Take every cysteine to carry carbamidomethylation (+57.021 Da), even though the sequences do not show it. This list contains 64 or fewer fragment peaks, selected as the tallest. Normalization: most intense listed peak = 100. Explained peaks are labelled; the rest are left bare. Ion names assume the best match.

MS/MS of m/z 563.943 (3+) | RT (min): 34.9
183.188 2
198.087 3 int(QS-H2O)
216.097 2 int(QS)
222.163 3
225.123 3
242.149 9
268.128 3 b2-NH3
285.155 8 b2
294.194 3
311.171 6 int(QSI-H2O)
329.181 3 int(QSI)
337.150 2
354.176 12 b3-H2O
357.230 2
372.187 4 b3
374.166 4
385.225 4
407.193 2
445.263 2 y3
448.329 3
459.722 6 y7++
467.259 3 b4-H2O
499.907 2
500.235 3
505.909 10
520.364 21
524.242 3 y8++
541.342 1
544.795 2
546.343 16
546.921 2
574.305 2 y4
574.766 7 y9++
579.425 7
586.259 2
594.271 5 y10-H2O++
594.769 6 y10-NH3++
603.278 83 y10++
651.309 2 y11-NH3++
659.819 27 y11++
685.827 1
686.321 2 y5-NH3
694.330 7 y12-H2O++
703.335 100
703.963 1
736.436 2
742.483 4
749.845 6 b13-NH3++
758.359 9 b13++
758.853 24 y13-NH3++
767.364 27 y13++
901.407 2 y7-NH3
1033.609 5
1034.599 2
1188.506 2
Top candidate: [Carbamyl]-LQSIGTENTEENRR, 0.98
PTMs: carbamylation on the N-terminus | Elemental formula: C66H112N24O28 | Intensity explained: 54% | Protein: Fructose-bisphosphate aldolase A (ALDOA, P04075) | Species: Homo sapiens | Observed mass: 1688.807 Da | Residues whose order the peaks leave open: N8-E10, N12-R13

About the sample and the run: This one is from Homo sapiens. Experimental condition: strain: BT-474; material: cultured breast cancer cells; extract: full proteome, hydrophilic strong anion exchange fractionation; fraction: 7. The peptides come from proteins digested with trypsin. The experiment used HCD for fragmentation.